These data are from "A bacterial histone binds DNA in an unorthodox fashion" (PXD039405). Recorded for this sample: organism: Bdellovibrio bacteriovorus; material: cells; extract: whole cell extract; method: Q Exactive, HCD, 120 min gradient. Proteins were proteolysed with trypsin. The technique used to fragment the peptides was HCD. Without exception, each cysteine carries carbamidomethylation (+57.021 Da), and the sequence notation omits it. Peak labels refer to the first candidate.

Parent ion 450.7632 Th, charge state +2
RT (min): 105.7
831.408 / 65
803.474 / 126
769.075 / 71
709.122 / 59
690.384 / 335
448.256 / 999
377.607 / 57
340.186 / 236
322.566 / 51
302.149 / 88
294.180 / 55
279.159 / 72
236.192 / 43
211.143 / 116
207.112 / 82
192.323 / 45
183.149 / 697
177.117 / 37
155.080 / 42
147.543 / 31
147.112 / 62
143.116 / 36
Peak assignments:
y1 +K: 147.11
y2 +F: 294.18
y4 +PG: 448.26
y6 +EI: 690.38
y7 +I: 803.47
b2 +PI: 211.14
b3 +E: 340.19
a2: 183.15
int PG: 155.08
int PGF: 302.15
Top candidate: PIEIPGFK, probability 0.99
PTMs: none
Elemental formula: C44H69N9O11
Intensity explained: 81%
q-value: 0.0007
Neutral mass: 899.512 Da